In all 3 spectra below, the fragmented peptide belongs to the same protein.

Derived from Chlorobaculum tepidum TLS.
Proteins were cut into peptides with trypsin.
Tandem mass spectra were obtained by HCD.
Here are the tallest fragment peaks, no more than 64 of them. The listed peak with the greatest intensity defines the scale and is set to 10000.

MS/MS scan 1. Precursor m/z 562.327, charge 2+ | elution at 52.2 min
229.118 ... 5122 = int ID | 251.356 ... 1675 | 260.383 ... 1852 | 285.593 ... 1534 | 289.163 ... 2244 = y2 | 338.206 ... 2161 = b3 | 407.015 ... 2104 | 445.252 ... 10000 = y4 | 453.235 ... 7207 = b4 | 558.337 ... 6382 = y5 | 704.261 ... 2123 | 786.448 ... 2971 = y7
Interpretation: [Gln->pyro-Glu]-QIIDLIGVNR (prob. 0.99)

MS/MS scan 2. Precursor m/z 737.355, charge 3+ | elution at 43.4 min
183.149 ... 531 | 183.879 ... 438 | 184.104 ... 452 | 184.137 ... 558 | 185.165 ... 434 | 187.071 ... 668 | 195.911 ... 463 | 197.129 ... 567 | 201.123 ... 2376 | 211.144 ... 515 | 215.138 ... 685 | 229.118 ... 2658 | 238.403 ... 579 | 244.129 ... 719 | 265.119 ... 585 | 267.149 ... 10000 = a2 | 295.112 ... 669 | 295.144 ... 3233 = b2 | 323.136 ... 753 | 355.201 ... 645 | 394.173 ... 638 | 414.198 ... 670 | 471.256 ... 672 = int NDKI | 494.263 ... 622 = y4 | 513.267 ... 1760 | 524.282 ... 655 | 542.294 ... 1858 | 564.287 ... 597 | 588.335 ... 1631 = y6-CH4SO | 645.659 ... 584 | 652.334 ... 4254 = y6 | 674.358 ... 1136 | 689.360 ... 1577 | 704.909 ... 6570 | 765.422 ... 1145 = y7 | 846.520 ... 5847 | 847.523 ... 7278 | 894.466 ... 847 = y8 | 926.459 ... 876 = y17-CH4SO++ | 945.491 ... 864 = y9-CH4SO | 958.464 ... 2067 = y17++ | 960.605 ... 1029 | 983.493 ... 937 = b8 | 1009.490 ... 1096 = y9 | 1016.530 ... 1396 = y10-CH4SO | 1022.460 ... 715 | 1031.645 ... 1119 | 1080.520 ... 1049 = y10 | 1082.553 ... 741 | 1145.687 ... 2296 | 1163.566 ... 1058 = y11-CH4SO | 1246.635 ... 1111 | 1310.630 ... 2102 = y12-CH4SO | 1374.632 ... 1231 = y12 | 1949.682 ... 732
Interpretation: FFANDKIFM[Oxidation]ADEIGTM[Oxidation]SLK (prob. 0.99)

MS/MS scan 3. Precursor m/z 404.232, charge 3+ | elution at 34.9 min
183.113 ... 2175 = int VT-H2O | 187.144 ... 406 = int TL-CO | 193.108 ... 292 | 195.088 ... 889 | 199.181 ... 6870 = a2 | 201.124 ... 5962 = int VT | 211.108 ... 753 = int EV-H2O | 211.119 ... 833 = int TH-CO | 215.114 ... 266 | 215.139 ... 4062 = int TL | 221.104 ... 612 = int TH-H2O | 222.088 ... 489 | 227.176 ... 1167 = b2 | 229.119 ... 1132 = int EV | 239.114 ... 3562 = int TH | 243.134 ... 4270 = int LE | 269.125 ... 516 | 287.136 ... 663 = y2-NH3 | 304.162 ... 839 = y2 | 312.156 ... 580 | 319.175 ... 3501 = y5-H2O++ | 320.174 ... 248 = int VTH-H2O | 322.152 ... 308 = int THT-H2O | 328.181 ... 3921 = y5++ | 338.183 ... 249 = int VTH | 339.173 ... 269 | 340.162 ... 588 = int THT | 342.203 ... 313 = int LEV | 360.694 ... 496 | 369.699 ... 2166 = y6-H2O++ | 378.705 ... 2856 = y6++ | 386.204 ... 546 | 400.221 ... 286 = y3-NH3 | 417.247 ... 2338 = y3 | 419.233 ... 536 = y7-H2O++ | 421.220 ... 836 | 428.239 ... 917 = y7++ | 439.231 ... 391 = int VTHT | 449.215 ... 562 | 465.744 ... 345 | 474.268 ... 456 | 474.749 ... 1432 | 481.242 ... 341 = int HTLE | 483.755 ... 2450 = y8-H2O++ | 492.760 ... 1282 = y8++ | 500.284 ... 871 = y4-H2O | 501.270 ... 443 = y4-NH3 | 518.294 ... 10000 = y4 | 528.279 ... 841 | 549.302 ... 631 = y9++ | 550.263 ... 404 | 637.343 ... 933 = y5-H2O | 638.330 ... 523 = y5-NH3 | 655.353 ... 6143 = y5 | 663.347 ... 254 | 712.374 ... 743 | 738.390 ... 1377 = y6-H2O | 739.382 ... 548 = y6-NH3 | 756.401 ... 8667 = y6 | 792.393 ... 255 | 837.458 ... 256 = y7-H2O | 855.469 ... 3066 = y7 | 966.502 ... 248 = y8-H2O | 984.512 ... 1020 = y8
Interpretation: LLEVTHTLER (prob. 0.99)

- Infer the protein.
  Elongation factor 4 (lepA, Q8KCH0).

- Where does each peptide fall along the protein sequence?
  LLEVTHTLER (31-40), QIIDLIGVNR (154-163), FFANDKIFMADEIGTMSLK (233-251).

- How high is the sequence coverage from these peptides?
  Coverage = 39/605 residues = 6%.